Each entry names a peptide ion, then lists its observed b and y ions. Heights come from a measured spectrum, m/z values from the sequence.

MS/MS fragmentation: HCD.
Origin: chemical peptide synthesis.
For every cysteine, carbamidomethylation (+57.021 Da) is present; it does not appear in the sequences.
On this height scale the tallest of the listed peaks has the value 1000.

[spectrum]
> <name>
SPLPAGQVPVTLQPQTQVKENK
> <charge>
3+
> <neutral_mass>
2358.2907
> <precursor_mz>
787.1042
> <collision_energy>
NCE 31
m/z|Relative intensity|Annotation
1071.579|1000|y9
750.414|576|b8
536.293|461|y9^2
185.092|397|b2
298.176|390|b3
1031.568|357|y19^2
805.449|261|y14^2
1609.891|203|y14
846.468|184|y7
518.293|159|y4
946.536|130|b10
651.346|113|b7
947.523|112|y17^2
1047.583|107|b11
847.467|106|b9
261.156|93|y2
147.113|73|y1
390.198|70|y3
974.527|64|y8
617.362|57|y5
745.420|54|y6
1199.638|52|y10
854.983|44|y15^2
1413.770|43|y12
1160.667|40|b12
466.266|39|b5
983.042|38|y18^2
707.388|30|y12^2
600.323|29|y10^2
487.767|23|y8^2

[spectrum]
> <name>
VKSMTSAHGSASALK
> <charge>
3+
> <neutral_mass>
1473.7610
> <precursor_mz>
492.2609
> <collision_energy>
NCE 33
m/z|Relative intensity|Annotation
624.306|1000|y13^2
633.357|492|y7
147.113|390|y1
770.416|323|y8
515.270|306|y11^2
385.711|239|y8^2
688.354|203|y14^2
1029.532|179|y11
580.790|170|y12^2
260.197|149|y2
928.485|145|y10
228.171|143|b2
464.746|130|y10^2
841.453|109|y9
576.335|79|y6
421.230|59|y9^2
315.203|48|b3
331.234|43|y3
418.266|40|y4
489.303|37|y5
572.774|34|b12^2
608.293|28|b13^2
705.360|26|b7
1160.573|13|y12
1247.605|11|y13
529.258|9|b11^2
1215.579|9|b13
493.740|9|b10^2

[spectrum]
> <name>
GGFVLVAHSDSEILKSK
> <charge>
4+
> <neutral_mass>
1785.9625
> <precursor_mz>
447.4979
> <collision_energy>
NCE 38
m/z|Relative intensity|Annotation
234.145|1000|y2
475.324|616|y4
362.240|603|y3
1006.542|451|y9
572.304|410|y10^2
262.119|396|b3
147.113|254|y1
115.050|216|b2
588.408|206|y5
607.822|192|y11^2
919.509|123|y8
657.357|120|y12^2
804.483|111|y7
1143.600|89|y10
713.899|72|y13^2
381.872|68|y10^3
361.187|47|b4
238.166|46|y4^2
294.708|43|y5^2
717.451|42|y6
1214.638|39|y11
503.774|17|y9^2
438.574|17|y12^3
402.745|17|y7^2
509.291|13|y14^3
476.268|10|y13^3

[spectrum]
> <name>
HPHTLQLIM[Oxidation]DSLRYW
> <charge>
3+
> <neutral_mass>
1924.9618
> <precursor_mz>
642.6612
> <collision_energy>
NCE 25
m/z|Relative intensity|Annotation
414.230|1000|b7^2
986.440|828|y7
357.688|644|b6^2
827.452|484|b7
839.405|395|y6
470.772|349|b8^2
714.368|260|b6
493.724|246|y7^2
550.266|215|y8^2
544.289|204|b9^2
724.378|177|y5
235.119|165|b2
1099.524|144|y8
637.346|137|y4
205.097|134|y1
940.536|133|b8
524.262|104|y3
861.443|100|b14^2
601.803|96|b10^2
368.160|81|y2
586.310|74|b5
779.912|71|b13^2
645.319|64|b11^2
606.808|58|y9^2
846.432|53|y13^2
1212.608|39|y9
670.837|28|y10^2
894.959|24|y14^2
473.226|13|b4
372.178|12|b3
293.658|11|b5^2
701.861|10|b12^2
727.379|9|y11^2
237.116|8|b4^2

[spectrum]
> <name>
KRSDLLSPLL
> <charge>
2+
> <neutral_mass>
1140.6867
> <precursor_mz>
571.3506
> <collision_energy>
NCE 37
m/z|Relative intensity|Annotation
800.462|1000|b7
449.261|615|b8^2
713.430|500|b6
342.239|487|y3
487.262|481|b4
600.346|434|b5
245.186|265|y2
770.466|196|y7
1010.599|163|b9
400.735|157|b7^2
132.102|149|y1
429.271|74|y4
897.515|72|b8
285.203|54|b2
505.803|46|b9^2
300.677|32|b5^2
357.219|31|b6^2
372.235|15|b3

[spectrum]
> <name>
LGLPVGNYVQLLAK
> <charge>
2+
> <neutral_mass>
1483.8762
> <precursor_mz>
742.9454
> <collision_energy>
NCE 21
m/z|Relative intensity|Annotation
601.351|1000|y11^2
1201.694|119|y11
657.893|86|y12^2
1005.573|82|y9
284.197|67|b3
480.318|43|b5
218.150|28|y2
948.551|22|y8
381.250|22|b4
331.234|19|y3
1104.641|18|y10
147.113|18|y1
537.340|17|b6
1267.741|16|b12
671.445|15|y6
171.113|15|b2
913.514|14|b9
572.377|12|y5
834.508|11|y7